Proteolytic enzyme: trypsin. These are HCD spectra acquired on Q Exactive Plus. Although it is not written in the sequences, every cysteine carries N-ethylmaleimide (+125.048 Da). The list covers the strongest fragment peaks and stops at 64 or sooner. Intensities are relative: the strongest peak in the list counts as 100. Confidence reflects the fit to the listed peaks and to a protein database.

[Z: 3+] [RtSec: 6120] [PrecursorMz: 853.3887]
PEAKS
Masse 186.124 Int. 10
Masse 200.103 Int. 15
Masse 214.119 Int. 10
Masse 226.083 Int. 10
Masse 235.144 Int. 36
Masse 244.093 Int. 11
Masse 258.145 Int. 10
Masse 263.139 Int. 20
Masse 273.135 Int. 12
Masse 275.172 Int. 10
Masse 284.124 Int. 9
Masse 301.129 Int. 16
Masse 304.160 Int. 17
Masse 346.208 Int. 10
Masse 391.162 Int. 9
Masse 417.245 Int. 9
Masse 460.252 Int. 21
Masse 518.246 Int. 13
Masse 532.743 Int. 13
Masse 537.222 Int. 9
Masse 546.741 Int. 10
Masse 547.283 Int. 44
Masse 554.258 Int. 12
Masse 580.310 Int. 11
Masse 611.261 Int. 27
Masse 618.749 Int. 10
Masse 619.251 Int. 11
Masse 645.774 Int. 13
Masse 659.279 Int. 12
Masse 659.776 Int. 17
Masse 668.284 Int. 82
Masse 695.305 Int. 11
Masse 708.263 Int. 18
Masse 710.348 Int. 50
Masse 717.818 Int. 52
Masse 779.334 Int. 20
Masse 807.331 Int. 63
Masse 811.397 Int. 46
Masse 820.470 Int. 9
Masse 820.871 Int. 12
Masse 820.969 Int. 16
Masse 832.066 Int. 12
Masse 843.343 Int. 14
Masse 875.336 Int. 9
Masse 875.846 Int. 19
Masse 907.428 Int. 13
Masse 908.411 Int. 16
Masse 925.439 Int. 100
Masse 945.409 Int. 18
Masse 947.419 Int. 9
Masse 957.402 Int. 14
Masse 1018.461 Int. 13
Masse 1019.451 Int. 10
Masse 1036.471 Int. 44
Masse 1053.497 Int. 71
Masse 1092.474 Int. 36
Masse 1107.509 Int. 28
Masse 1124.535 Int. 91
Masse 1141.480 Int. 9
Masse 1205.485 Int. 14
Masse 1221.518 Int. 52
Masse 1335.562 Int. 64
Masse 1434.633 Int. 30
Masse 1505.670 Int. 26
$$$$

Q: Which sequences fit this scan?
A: VYQTSHDNFENVAQNTYSNAQK, probability 99%

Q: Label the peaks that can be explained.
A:
int(NV-28)	186.12
int(AQ)	200.10
int(NV)	214.12
int(EN-18)	226.08
a2	235.14
int(EN)	244.09
y2-17	258.15
b2	263.14
y2	275.17
y3	346.21
int(NFE)	391.16
y4	460.25
y9-18^2+	518.25
b9^2+	546.74
y5	547.28
y10-17^2+	554.26
b10^2+	611.26
b11-18^2+	659.28
b11-17^2+	659.78
b11^2+	668.28
y6	710.35
b12^2+	717.82
y7	811.40
y8-18	907.43
y8-17	908.41
y8	925.44
b8	945.41
y9-17	1036.47
y9	1053.50
b9	1092.47
y10-17	1107.51
y10	1124.54
b10	1221.52
b11	1335.56
b12	1434.63
b13	1505.67

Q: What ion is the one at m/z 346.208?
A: Peak at m/z 346.208, assigned y3: the last 3 residues (AQK), charge 1+.

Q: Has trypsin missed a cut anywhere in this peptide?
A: It has none.

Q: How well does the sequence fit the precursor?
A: The theoretical m/z is 853.3896, which gives an error of -1.0 ppm.

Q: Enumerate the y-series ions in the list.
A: y2, y3, y4, y5, y6, y7, y8, y9 and y10.